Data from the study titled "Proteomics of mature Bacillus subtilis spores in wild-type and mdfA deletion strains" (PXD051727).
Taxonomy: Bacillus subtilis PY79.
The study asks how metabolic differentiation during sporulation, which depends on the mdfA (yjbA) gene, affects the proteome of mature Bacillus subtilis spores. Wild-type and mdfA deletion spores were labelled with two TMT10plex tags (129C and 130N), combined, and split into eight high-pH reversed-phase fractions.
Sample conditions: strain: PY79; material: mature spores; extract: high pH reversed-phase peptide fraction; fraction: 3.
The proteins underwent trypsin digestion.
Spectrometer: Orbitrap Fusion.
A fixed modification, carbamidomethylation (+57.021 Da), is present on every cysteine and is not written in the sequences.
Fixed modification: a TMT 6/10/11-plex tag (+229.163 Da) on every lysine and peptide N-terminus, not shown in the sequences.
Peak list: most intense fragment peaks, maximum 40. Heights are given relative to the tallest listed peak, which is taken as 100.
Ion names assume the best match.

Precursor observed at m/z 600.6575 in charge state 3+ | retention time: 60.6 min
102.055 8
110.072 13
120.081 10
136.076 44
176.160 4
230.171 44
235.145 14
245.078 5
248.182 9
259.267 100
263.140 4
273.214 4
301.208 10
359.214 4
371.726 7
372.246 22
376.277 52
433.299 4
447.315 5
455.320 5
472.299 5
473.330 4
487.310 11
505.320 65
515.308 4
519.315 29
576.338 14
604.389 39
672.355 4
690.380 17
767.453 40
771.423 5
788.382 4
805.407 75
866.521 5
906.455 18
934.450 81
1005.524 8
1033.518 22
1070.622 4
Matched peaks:
y1: 376.277
y2: 505.320
y3: 604.389
y4: 767.453
y5: 866.521
b1: 301.208
b2: 372.246
b3: 519.315
b4: 576.338
b5: 690.380
b6: 805.407
b7: 934.450
b8: 1033.518
y2-H2O: 487.310
b6-NH3: 788.382
a1: 273.214
a7: 906.455
a8: 1005.524
internal VY-CO: 235.145
internal DE: 245.078
internal VY: 263.140
immonium E: 102.055
immonium F: 120.081
immonium Y: 136.076
tag ion: 230.171
ID: AAFGNDEVYVEK
Certainty: 0.99
Modified residues: only the fixed ones
Share of listed intensity explained: 79%
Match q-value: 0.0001
Source protein: Pyruvate carboxylase (pyc, Q9KWU4)
Residues: 195-206
Measured neutral mass: 1798.951 Da
Order not shown by the fragments: none